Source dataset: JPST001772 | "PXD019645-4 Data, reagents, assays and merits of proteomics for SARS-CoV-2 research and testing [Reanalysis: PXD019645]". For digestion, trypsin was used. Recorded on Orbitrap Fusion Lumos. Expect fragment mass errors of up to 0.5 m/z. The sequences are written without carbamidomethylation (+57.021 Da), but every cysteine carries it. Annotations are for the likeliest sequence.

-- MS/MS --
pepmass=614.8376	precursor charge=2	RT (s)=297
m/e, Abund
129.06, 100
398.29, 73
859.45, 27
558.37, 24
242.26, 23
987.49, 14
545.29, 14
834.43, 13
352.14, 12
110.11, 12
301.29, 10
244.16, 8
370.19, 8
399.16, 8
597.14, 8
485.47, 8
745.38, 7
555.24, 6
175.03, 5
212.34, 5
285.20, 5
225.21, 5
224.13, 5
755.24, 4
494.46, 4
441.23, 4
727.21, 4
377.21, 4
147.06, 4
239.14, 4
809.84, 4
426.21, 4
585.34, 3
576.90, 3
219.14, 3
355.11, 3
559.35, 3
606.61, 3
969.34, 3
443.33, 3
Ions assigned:
129.06	y1-H2O
147.06	y1
224.13	b2-H2O
225.21	b2-NH3
242.26	b2
244.16	y2
301.29	y3
352.14	b3-H2O
370.19	b3
398.29	y4
399.16	y4 M+1
494.46	y9²⁺
545.29	y5
558.37	y10²⁺
585.34	a5
745.38	y7
859.45	y8
987.49	y9
Best candidate: LKQNEAFPGPK, 99%
Mods: none
Elemental formula: C56H89N15O16
Calculated mass: 1227.6612 Da
Mass error: -0.4 ppm
Matched intensity: 76%
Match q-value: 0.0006
Precursor neutral mass: 1227.661 Da
Order taken from the database: E5-A6